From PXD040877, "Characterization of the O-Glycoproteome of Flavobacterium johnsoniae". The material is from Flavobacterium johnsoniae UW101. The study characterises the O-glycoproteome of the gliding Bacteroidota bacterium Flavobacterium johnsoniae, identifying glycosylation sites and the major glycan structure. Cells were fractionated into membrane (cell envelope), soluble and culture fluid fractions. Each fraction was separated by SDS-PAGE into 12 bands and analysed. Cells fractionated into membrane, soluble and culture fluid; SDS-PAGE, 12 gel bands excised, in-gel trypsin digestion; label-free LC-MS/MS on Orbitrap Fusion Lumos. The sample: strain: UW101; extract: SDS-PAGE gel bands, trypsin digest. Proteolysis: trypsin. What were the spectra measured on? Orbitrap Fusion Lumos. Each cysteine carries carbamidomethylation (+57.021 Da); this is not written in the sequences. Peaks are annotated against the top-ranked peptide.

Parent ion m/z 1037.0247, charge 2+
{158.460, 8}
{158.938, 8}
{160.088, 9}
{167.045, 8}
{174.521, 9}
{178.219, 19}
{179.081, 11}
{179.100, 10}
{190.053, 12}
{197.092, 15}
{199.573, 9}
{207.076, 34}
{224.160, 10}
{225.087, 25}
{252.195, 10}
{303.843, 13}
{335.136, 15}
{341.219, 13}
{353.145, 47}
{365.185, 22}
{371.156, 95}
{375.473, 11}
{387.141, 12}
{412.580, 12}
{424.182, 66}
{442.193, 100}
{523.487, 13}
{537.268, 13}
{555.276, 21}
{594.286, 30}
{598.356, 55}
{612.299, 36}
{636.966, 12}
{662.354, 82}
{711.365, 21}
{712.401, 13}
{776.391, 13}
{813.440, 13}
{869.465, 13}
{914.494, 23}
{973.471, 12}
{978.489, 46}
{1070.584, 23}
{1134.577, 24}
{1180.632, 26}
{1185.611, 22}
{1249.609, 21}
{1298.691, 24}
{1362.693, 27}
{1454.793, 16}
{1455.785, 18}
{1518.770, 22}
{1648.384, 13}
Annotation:
| m/z | ion |
|---|---|
| 365.19 | y3 |
| 662.35 | y6 |
| 776.39 | y7 |
| 978.49 | y9 |
| 1134.58 | y11 |
| 1249.61 | y12 |
| 1362.69 | y13 |
| 1518.77 | y15 |
| 371.16 | b3 |
| 442.19 | b4 |
| 555.28 | b5 |
| 612.30 | b6 |
| 711.37 | b7 |
| 598.36 | y6-CH4SO |
| 712.40 | y7-CH4SO |
| 813.44 | y8-CH4SO |
| 914.49 | y9-CH4SO |
| 1070.58 | y11-CH4SO |
| 1185.61 | y12-CH4SO |
| 1298.69 | y13-CH4SO |
| 225.09 | b2-H2O |
| 353.15 | b3-H2O |
| 424.18 | b4-H2O |
| 537.27 | b5-H2O |
| 594.29 | b6-H2O |
| 341.22 | int(ALGV) |
Proposed peptide: [+42.0106]-EAQALGVLDGVTTNPSLM[+15.9949]AK
Confidence in the match: good
PTMs: acetylation on the N-terminus and oxidation on M18
Precursor mass error: -5.4 ppm
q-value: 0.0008
Order not fixed by the main ion series: E1-Q3, G10-V11, P15-L17, M18-K20